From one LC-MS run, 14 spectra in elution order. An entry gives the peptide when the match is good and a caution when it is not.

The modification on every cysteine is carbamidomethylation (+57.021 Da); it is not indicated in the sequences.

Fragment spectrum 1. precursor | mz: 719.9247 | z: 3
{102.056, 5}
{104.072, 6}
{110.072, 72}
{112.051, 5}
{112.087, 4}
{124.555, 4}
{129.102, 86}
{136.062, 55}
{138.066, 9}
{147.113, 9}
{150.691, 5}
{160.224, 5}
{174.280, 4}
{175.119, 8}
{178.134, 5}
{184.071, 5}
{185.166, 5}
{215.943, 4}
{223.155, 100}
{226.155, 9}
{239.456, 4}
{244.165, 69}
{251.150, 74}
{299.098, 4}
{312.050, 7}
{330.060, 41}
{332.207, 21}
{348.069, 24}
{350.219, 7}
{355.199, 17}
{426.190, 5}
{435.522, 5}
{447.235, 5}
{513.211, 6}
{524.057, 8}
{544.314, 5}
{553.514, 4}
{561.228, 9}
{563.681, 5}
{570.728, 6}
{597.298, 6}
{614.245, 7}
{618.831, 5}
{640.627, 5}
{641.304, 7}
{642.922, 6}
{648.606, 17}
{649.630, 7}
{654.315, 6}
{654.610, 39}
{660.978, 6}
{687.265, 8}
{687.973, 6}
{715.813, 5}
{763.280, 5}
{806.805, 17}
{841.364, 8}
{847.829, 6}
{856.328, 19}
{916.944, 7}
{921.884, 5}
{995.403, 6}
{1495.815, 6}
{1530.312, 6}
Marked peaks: y1 = 147.113; y2 = 244.165; y5 = 597.298; y7 = 841.364; b2 = 251.150; b3 = 350.219; y1-H2O = 129.102; y2-H2O = 226.155; y3-H2O = 355.199; y9-H3PO4^2+ = 513.211; y10-H3PO4^2+ = 570.728; b3-H2O = 332.207; a2 = 223.155; precursor-H3PO4^3+ = 687.265; imm. E = 102.056; imm. H = 110.072
Call: HIVS[+79.9663]NDSSDS[+79.9663]DDESHEPK
Certainty: low
Alternative assignments: HIVSNDS[+79.9663]SDS[+79.9663]DDESHEPK [very low]; HIVSNDSS[+79.9663]DS[+79.9663]DDESHEPK [very low]
Neutral mass: 2156.752 Da

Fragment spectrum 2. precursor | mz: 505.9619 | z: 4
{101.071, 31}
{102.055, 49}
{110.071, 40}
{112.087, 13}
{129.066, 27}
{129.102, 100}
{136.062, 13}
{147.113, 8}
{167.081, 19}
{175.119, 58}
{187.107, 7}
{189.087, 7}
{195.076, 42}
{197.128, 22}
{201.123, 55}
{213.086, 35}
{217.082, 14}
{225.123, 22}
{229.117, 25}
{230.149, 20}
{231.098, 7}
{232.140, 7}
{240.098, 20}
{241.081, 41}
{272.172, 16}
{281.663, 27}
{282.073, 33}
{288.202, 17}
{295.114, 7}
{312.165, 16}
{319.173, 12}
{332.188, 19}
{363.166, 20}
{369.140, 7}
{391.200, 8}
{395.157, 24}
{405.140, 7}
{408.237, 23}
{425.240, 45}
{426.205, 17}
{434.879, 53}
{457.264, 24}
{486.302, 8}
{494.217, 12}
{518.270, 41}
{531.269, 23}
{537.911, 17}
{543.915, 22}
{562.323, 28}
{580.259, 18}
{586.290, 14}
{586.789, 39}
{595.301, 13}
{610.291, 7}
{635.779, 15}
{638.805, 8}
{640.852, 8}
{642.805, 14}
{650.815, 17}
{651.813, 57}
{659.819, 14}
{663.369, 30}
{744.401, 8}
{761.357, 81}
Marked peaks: y1 = 175.119; y2 = 288.202; y4 = 562.323; y4^2+ = 281.663; y5 = 663.369; y5^2+ = 332.188; y7^2+ = 425.240; y9^2+ = 518.270; y3-NH3 = 408.237; y11-H3PO4^2+ = 610.291; b2-H2O = 241.081; b3-H2O = 369.140; a1 = 102.055; a2 = 231.098; imm. Q = 101.071; imm. H = 110.071; imm. R-NH3 = 112.087
Call: EEQTDTS[+79.9663]DGESVTHHIR
Certainty: medium
Alternative assignments: EEQTDT[+79.9663]SDGESVTHHIR [very low]; EEQT[+79.9663]DTSDGESVTHHIR [very low]
Neutral mass: 2019.818 Da

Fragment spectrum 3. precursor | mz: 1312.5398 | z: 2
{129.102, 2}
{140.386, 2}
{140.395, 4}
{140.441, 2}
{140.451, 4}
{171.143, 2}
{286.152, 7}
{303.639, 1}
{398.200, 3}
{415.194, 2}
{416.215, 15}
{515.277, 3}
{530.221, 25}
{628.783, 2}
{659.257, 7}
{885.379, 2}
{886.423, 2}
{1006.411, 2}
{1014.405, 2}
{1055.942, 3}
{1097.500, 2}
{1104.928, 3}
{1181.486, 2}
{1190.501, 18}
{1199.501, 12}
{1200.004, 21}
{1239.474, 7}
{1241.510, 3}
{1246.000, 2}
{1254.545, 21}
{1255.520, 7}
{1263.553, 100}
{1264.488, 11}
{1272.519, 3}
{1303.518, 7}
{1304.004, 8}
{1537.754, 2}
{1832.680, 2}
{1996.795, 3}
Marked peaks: y4 = 416.215; y5 = 515.277; b2 = 286.152; b3 = 415.194; b4 = 530.221; b5 = 659.257; b8 = 1014.405; b19^2+ = 1104.928; b22^2+ = 1239.474; y1-H2O = 129.102; y4-H2O = 398.200; y11-H3PO4 = 1097.500; b18-H3PO4^2+ = 1006.411; b19-H3PO4^2+ = 1055.942; b22-H3PO4^2+ = 1190.501; precursor-H3PO4^2+ = 1263.553; precursor-H2O^2+ = 1303.518; precursor-NH3^2+ = 1304.004
Call: REEDEPEERSGDET[+79.9663]PGSEVPGDK
Certainty: low
Alternative assignments: REEDEPEERSGDETPGS[+79.9663]EVPGDK [very low]; REEDEPEERS[+79.9663]GDETPGSEVPGDK [very low]
Neutral mass: 2623.065 Da

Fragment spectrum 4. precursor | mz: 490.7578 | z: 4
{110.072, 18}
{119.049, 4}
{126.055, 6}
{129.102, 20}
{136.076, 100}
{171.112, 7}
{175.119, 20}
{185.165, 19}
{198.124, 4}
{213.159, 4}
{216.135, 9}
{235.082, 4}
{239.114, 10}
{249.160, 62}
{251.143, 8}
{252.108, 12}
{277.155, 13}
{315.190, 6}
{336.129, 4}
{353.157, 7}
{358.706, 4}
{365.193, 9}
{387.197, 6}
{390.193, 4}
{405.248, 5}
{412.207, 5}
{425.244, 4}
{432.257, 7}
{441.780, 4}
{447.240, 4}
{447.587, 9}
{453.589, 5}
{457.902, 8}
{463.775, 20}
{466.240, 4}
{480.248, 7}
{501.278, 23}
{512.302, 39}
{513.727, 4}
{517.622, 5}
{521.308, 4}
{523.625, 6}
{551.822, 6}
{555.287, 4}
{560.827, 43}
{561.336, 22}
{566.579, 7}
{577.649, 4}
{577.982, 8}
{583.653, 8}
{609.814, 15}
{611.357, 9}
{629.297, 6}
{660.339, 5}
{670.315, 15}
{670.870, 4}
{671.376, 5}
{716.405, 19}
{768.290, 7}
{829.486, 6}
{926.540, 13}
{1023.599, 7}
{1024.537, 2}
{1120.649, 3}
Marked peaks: y1 = 175.119; y3 = 432.257; y10^2+ = 609.814; y11^2+ = 660.339; b2 = 277.155; y4-H3PO4 = 501.278; y4-H3PO4^2+ = 251.143; y5-H3PO4^2+ = 315.190; y6-H3PO4 = 716.405; y6-H3PO4^2+ = 358.706; y7-H3PO4 = 829.486; y8-H3PO4 = 926.540; y8-H3PO4^2+ = 463.775; y9-H3PO4 = 1023.599; y9-H3PO4^2+ = 512.302; y10-H3PO4 = 1120.649; y10-H3PO4^2+ = 560.827; y11-H3PO4^2+ = 611.357; a2 = 249.160; SK-H2O internal = 198.124; SK internal = 216.135; HT internal = 239.114; NH internal = 252.108; NHT internal = 353.157; INH internal = 365.193; PPPL internal = 405.248; INHT internal = 466.240; imm. H = 110.072; imm. Y = 136.076
Call: LYINHTPPPLSKS[+79.9663]KER
Certainty: high
Modified residues: phosphorylation on S13; Matched intensity: 67%; Neutral mass: 1959.002 Da; Order not shown by the fragments: L1-Y2, I3-H5, P7-S13, K14-E15

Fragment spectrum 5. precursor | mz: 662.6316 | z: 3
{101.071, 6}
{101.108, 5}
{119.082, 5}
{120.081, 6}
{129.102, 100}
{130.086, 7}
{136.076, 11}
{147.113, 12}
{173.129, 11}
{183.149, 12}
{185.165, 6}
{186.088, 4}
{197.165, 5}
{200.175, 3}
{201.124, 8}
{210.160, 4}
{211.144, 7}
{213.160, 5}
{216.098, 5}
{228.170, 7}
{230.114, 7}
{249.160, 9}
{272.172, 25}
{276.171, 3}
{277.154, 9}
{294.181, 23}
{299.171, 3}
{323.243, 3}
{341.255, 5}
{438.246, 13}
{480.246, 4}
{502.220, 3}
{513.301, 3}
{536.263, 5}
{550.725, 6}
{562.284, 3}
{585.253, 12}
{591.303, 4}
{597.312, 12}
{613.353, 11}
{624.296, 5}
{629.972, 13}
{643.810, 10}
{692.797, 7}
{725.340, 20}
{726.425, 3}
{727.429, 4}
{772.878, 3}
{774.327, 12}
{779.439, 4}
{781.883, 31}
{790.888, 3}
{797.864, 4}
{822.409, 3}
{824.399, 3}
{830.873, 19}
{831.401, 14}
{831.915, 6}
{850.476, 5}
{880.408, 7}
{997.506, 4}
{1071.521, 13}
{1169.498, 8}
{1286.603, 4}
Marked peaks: y1 = 147.113; y2 = 294.181; y4 = 480.246; y8^2+ = 502.220; b2 = 228.170; b3 = 341.255; y1-H2O = 129.102; y1-NH3 = 130.086; y2-H2O = 276.171; y2-NH3 = 277.154; y10-H3PO4 = 1169.498; y10-H3PO4^2+ = 585.253; y12-H3PO4^2+ = 692.797; y13-H3PO4^2+ = 774.327; y14-H3PO4^2+ = 830.873; y15-H3PO4^2+ = 880.408; b2-H2O = 210.160; b2-NH3 = 211.144; b3-H2O = 323.243; b14-H3PO4^2+ = 797.864; a1 = 101.108; a2 = 200.175; precursor-H3PO4^3+ = 629.972; imm. Q = 101.071; imm. F = 120.081; imm. Y = 136.076
Call: KVIYSQPS[+79.9663]ARS[+79.9663]EGEFK
Certainty: high
Modified residues: phosphorylation on S8 and phosphorylation on S11; Matched intensity: 51%; Neutral mass: 1984.873 Da; Order not shown by the fragments: K1-V2, Y4-S8, A9-E12, G13-E14

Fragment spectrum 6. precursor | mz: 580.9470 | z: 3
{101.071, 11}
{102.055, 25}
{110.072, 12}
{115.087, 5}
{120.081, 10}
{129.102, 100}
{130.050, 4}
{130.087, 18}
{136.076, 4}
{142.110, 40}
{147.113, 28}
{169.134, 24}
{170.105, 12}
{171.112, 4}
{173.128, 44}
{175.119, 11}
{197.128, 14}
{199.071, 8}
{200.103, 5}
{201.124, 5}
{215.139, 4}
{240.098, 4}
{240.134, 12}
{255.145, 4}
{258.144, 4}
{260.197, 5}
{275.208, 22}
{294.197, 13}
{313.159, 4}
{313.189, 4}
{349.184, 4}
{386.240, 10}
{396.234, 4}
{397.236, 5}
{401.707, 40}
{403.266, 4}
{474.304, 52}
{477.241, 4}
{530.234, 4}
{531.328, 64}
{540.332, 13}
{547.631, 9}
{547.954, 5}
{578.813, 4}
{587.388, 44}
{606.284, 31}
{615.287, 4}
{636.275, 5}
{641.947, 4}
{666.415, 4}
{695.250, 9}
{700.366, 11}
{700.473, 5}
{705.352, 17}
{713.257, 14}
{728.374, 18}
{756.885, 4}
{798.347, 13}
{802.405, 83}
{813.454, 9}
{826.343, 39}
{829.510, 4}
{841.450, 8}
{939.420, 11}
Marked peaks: y1 = 175.119; y3 = 349.184; y4 = 477.241; y5 = 606.284; y6 = 705.352; y7 = 802.405; y7^2+ = 401.707; b7 = 713.257; b8 = 826.343; y14-H3PO4^2+ = 700.366; b3-H2O = 313.159; b7-H3PO4 = 615.287; b7-H2O = 695.250; b8-H3PO4 = 728.374; b9-H3PO4 = 841.450; a8 = 798.347; SGL-H2O internal = 240.134; SGL internal = 258.144; imm. Q = 101.071; imm. E = 102.055
Call: RSSGT[+79.9663]SGLLPVEQSSR
Certainty: very low
Alternative assignments: RSS[+79.9663]GTSGLLPVEQSSR [very low]; RS[+79.9663]SGTSGLLPVEQSSR [very low]; RSSGTS[+79.9663]GLLPVEQSSR [very low]
Neutral mass: 1739.819 Da

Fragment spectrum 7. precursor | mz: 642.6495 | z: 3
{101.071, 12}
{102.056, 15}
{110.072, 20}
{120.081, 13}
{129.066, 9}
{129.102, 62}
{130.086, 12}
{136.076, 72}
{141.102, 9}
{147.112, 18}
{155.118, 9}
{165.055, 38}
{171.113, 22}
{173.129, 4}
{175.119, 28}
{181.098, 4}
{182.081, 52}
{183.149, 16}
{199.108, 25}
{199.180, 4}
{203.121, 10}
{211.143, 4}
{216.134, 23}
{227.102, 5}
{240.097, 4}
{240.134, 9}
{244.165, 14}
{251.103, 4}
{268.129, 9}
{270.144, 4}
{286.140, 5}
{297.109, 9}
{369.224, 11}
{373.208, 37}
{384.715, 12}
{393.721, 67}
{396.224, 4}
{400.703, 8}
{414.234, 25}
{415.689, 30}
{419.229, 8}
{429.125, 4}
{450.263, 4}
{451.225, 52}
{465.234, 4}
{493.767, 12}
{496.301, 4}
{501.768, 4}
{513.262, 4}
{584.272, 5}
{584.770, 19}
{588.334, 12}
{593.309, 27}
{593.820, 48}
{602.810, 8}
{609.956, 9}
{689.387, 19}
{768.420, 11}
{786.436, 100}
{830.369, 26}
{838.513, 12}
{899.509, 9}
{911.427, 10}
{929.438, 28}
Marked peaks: y1 = 147.112; y3 = 373.208; y5 = 588.334; y6 = 689.387; y7 = 786.436; y7^2+ = 393.721; y8 = 899.509; y8^2+ = 450.263; b2 = 199.108; y1-H2O = 129.102; y1-NH3 = 130.086; y7-H2O = 768.420; y7-H2O^2+ = 384.715; b2-H2O = 181.098; b8-H3PO4 = 830.369; b9-H3PO4 = 929.438; a2 = 171.113; PTS-H2O internal = 268.129; PTS internal = 286.140; PTSK internal = 414.234; imm. Q = 101.071; imm. E = 102.056
Call: TPLS[+79.9663]QSM[+15.9949]SVLPTSKPEK
Certainty: very low
Alternative assignments: TPLSQSM[+15.9949]S[+79.9663]VLPTSKPEK [very low]; T[+79.9663]PLSQSM[+15.9949]SVLPTSKPEK [very low]; TPLSQS[+79.9663]M[+15.9949]SVLPTSKPEK [very low]
Neutral mass: 1924.927 Da

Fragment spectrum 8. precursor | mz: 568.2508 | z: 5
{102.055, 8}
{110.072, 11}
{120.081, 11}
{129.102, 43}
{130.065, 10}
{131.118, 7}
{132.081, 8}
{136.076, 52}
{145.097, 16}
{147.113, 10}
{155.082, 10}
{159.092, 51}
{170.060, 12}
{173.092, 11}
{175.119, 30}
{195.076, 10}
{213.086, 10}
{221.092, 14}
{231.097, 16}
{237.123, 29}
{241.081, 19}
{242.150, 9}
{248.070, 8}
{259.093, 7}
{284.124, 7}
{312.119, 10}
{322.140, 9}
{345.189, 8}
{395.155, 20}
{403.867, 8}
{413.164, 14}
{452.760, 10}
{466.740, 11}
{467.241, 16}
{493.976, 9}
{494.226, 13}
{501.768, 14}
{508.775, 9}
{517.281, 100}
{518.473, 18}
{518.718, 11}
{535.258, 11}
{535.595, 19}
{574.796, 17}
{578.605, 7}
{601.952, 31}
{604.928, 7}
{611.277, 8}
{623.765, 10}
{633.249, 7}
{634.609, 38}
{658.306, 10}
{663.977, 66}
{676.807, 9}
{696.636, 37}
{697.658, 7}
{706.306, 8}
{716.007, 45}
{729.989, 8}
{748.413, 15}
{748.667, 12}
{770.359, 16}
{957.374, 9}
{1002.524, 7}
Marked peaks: y1 = 175.119; y7 = 748.413; y8^2+ = 452.760; y9^2+ = 517.281; y9^3+ = 345.189; y10^2+ = 574.796; b2 = 259.093; b2-H2O = 241.081; b3-H2O = 312.119; b4-H3PO4 = 413.164; b6-H3PO4 = 633.249; a1 = 102.055; a2 = 231.097; imm. F = 120.081; imm. Y = 136.076; imm. W = 159.092
Call: EEAT[+79.9663]YGVWAERDSDDERPSFGGKR
Certainty: low
Alternative assignments: EEATYGVWAERDS[+79.9663]DDERPSFGGKR [very low]; EEATY[+79.9663]GVWAERDSDDERPSFGGKR [very low]
Neutral mass: 2836.218 Da

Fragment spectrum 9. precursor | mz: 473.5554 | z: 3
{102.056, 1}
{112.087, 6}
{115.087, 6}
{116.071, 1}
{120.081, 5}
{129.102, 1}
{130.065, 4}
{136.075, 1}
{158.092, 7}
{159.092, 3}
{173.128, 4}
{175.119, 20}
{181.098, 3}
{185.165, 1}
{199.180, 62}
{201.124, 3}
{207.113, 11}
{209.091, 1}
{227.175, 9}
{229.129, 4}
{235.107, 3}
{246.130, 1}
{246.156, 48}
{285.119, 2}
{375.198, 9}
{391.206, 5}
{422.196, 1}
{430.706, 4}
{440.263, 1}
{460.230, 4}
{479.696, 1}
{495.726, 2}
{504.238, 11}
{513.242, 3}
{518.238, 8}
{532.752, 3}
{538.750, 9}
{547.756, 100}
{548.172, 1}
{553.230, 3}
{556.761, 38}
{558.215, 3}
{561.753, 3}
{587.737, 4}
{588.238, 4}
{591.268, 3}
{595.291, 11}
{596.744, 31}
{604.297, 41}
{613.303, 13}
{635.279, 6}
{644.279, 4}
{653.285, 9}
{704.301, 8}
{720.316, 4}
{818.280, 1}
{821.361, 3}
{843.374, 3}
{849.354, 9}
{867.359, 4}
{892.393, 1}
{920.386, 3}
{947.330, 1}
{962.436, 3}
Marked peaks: y1 = 175.119; y2 = 246.156; y3 = 375.198; y4 = 504.238; y5 = 635.279; y7^2+ = 479.696; y8^2+ = 553.230; y9^2+ = 596.744; y10^2+ = 653.285; b2 = 227.175; y1-NH3 = 158.092; y2-NH3 = 229.129; y6-H3PO4 = 704.301; y7-H3PO4^2+ = 430.706; y9-H3PO4^2+ = 547.756; y9-H2O^2+ = 587.737; y10-H3PO4^2+ = 604.297; y10-H2O^2+ = 644.279; a2 = 199.180; LS-CO internal = 173.128; LS internal = 201.124; SF-CO internal = 207.113; SF internal = 235.107; SFR internal = 391.206; imm. E = 102.056; imm. R-NH3 = 112.087; imm. F = 120.081; y9-H2O^2+ isotope = 588.238
Call: LLSFRS[+79.9663]MEEAR
Certainty: high
Modified residues: phosphorylation on S6; Matched intensity: 72%; Neutral mass: 1417.644 Da; Order not shown by the fragments: R5-S6

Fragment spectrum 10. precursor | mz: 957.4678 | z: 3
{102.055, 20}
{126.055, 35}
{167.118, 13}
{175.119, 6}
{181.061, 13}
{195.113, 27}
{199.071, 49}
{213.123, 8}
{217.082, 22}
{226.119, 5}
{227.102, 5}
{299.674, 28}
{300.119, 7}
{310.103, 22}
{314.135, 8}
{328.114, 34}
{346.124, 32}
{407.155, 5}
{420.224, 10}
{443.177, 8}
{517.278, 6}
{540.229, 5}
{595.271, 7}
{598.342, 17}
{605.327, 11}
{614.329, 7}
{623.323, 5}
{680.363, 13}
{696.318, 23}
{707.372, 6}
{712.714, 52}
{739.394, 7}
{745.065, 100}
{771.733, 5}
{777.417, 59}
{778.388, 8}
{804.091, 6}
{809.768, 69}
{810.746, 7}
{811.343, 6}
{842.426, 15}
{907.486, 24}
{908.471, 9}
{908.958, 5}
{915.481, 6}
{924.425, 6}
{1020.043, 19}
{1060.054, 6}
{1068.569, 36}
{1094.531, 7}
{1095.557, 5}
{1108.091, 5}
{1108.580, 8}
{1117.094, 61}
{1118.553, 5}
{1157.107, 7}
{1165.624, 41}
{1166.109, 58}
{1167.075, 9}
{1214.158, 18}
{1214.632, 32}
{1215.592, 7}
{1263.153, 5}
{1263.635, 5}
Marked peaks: y1 = 175.119; y4 = 595.271; y5 = 696.318; y6 = 811.343; y7 = 924.425; y9 = 1094.531; y23^3+ = 842.426; b2 = 217.082; b3 = 346.124; b4 = 443.177; b5 = 540.229; y5-H3PO4 = 598.342; y5-H3PO4^2+ = 299.674; y17-H3PO4^2+ = 907.486; y19-H3PO4^2+ = 1020.043; y20-H3PO4^2+ = 1068.569; y21-H3PO4^2+ = 1117.094; y22-H3PO4^2+ = 1165.624; y23-H3PO4^2+ = 1214.158; b2-H2O = 199.071; b3-H2O = 328.114; a1 = 102.055; PP-CO internal = 167.118; PP internal = 195.113; PQ internal = 226.119; EP internal = 227.102; SEP internal = 314.135; PPPQ internal = 420.224; PPPPQ internal = 517.278; PPPPPQ internal = 614.329
Call: [+42.0106]-SSEPPPPPQPPTHQASVGLLDTPRS[+79.9663]R
Certainty: medium
Alternative assignments: [+42.0106]-SSEPPPPPQPPTHQASVGLLDT[+79.9663]PRSR [very low]
Neutral mass: 2869.382 Da

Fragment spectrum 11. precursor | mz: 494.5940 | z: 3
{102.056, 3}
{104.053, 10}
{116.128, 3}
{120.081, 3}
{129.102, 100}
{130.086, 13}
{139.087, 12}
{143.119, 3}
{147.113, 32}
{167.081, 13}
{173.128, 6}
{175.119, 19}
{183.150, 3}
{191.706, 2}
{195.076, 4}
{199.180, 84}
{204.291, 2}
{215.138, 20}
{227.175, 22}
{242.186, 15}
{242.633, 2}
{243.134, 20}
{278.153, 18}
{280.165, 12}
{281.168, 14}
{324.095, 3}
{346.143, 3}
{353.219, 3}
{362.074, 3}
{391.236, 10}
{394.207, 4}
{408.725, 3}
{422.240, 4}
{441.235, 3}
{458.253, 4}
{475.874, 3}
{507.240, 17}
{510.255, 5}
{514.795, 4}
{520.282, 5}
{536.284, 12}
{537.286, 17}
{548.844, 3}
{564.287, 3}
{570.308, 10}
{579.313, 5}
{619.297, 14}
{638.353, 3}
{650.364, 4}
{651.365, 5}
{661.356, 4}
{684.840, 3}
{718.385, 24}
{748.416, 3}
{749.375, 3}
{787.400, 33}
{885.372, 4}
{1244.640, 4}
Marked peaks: y1 = 147.113; y2 = 278.153; y3 = 391.236; y4 = 520.282; y6 = 718.385; y7 = 885.372; y8^2+ = 507.240; y11^2+ = 684.840; b2 = 227.175; y1-H2O = 129.102; y1-NH3 = 130.086; y7-H3PO4 = 787.400; y7-H3PO4^2+ = 394.207; y8-H3PO4^2+ = 458.253; y9-H3PO4^2+ = 514.795; y10-H3PO4^2+ = 579.313; y10-H2O^2+ = 619.297; a2 = 199.180; LE-CO internal = 215.138; LK internal = 242.186; LE internal = 243.134; PTEL internal = 441.235; imm. E = 102.056; imm. M = 104.053
Call: LLELKS[+79.9663]PTELMK
Certainty: high
Modified residues: phosphorylation on S6; Matched intensity: 70%; Neutral mass: 1480.760 Da; Order not shown by the fragments: E3-L4, P7-T8

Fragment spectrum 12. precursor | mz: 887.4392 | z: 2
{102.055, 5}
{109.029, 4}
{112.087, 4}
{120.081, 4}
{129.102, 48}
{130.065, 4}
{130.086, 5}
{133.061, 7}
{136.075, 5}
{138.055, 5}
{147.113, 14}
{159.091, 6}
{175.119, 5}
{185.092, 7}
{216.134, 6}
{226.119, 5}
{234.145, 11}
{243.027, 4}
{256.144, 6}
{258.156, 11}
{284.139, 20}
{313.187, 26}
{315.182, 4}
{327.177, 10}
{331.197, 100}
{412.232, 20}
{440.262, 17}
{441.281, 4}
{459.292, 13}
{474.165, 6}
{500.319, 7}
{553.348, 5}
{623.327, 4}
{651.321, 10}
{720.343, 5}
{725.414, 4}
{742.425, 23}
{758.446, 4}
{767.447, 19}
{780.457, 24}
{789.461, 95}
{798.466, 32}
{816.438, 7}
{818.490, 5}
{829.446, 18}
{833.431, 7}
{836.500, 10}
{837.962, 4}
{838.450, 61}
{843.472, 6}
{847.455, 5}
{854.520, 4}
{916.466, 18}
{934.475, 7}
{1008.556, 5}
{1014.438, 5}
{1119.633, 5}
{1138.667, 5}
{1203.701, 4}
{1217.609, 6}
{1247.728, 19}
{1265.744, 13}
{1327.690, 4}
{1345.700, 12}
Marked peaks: y1 = 147.113; y2 = 234.145; y3 = 331.197; y4 = 459.292; y6 = 742.425; y7 = 843.472; b2 = 258.156; b5 = 651.321; y1-H2O = 129.102; y1-NH3 = 130.086; y2-H2O = 216.134; y3-H2O = 313.187; y4-H2O = 441.281; y10-H3PO4 = 1138.667; b3-H3PO4 = 327.177; b4-H3PO4 = 440.262; b5-H3PO4 = 553.348; b6-H3PO4 = 720.343; b7-H3PO4 = 833.431; b8-H3PO4 = 934.475; b8-H2O = 1014.438; b10-H3PO4 = 1217.609; b11-H3PO4 = 1345.700; a5 = 623.327; precursor-H3PO4^2+ = 838.450; PS internal = 185.092; PW-CO internal = 256.144; PW internal = 284.139; WK internal = 315.182; PWK internal = 412.232; imm. R-NH3 = 112.087; imm. W = 159.091
Call: RTS[+79.9663]IIS[+79.9663]LTPWKPSK
Certainty: fairly high
Modified residues: phosphorylation on S3 and phosphorylation on S6; Matched intensity: 58%; Neutral mass: 1772.864 Da; Order not shown by the fragments: R1-T2, S3-I5, S6-L7, P9-W10

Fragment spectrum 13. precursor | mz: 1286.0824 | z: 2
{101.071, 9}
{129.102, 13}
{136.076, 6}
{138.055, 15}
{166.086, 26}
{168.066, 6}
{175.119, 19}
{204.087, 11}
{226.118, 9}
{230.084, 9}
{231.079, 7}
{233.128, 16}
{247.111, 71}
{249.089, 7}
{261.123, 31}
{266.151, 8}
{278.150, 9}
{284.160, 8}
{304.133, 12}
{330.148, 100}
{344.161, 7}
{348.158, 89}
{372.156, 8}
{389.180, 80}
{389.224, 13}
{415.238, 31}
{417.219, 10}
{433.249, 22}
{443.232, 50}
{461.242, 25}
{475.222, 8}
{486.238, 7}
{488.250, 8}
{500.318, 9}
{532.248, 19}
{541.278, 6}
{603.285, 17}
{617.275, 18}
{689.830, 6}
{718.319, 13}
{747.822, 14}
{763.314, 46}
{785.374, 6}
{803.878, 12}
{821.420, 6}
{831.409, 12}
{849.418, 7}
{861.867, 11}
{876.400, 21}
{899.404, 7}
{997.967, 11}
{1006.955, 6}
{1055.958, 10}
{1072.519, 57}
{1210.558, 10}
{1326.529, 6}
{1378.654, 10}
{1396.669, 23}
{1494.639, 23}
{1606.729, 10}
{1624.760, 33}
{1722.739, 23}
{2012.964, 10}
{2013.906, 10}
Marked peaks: y1 = 175.119; y4 = 475.222; y5 = 532.248; y6 = 603.285; y7 = 763.314; y8 = 876.400; y10 = 1072.519; y14 = 1494.639; y14^2+ = 747.822; y16 = 1722.739; y16^2+ = 861.867; y19^2+ = 1055.958; b2 = 247.111; b3 = 348.158; b4 = 461.242; b7 = 849.418; y14-H3PO4 = 1396.669; y16-H3PO4 = 1624.760; b3-CH4SO = 284.160; b3-H2O = 330.148; b4-H2O = 443.232; b7-H2O = 831.409; a4 = 433.249; a7 = 821.420; QP internal = 226.118; M[+15.9949]T-H2O internal = 231.079; PY-CO internal = 233.128; M[+15.9949]T internal = 249.089; PY internal = 261.123; PYQ internal = 389.180; PYQP internal = 486.238; PVICA internal = 541.278; PYQPM internal = 617.275; imm. Q = 101.071; imm. Y = 136.076
Call: VM[+15.9949]TIPYQPMPASS[+79.9663]PVICAGGQDR
Certainty: fairly high
Alternative assignments: VM[+15.9949]TIPYQPMPAS[+79.9663]SPVICAGGQDR [very low]
Modified residues: oxidation on M2 and phosphorylation on S13; Matched intensity: 74%; Neutral mass: 2570.150 Da; Order not shown by the fragments: V1-M2, P5-Q7, P8-M9, P10-S13, P14-V15, G20-D22

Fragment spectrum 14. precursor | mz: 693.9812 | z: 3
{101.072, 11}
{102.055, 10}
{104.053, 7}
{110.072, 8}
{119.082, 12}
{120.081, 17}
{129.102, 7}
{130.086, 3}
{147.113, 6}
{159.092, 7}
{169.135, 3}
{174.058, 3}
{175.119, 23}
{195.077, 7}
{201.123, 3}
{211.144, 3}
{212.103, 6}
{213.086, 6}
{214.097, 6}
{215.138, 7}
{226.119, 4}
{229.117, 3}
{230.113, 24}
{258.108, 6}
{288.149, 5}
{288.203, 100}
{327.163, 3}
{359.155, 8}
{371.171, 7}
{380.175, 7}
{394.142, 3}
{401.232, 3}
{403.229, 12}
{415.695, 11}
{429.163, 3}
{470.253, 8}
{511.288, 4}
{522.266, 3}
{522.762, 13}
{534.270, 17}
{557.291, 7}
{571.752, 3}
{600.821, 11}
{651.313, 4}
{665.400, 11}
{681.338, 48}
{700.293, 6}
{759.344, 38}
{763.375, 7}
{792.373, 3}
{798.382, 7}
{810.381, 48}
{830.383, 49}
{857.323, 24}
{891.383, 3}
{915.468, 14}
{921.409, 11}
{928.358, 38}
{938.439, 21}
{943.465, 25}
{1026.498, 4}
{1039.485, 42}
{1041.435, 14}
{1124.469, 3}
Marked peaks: y1 = 175.119; y2 = 288.203; y3 = 403.229; y4 = 534.270; y5 = 681.338; y6 = 810.381; y7 = 938.439; y8 = 1039.485; b2 = 288.149; b3 = 401.232; b3^2+ = 201.123; b7 = 857.323; b7^2+ = 429.163; b8 = 928.358; b9 = 1041.435; b10^2+ = 571.752; b12^2+ = 700.293; y6-H2O = 792.373; y7-NH3 = 921.409; b4-H3PO4 = 470.253; b5-H3PO4 = 557.291; b7-H3PO4 = 759.344; b7-H3PO4^2+ = 380.175; b8-H3PO4 = 830.383; b8-H3PO4^2+ = 415.695; b9-H3PO4 = 943.465; b10-H2O = 1124.469; b10-H3PO4^2+ = 522.762; b12-H3PO4^2+ = 651.313; TQ-H2O internal = 212.103; IT internal = 215.138; DL internal = 229.117; TQ internal = 230.113; QE internal = 258.108; TQE internal = 359.155; FMD internal = 394.142; imm. Q = 101.072; imm. E = 102.055; imm. M = 104.053; imm. F = 120.081
Call: RMLS[+79.9663]SSDAITQEFMDLR
Certainty: low
Alternative assignments: RMLSS[+79.9663]SDAITQEFMDLR [very low]; RMLSSS[+79.9663]DAITQEFMDLR [very low]
Neutral mass: 2078.922 Da

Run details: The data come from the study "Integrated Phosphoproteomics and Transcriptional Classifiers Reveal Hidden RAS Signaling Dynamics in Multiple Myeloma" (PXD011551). The biological source of the sample is Homo sapiens. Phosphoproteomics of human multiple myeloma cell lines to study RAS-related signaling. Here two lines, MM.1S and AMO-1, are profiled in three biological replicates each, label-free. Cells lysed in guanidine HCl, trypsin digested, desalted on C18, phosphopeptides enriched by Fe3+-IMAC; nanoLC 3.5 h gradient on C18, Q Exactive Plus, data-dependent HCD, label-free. The sample: health: multiple myeloma; strain: MM.1S; extract: phosphopeptide enrichment (Fe3+-IMAC). Cleavage enzyme: trypsin. Measured on Q Exactive Plus (HCD).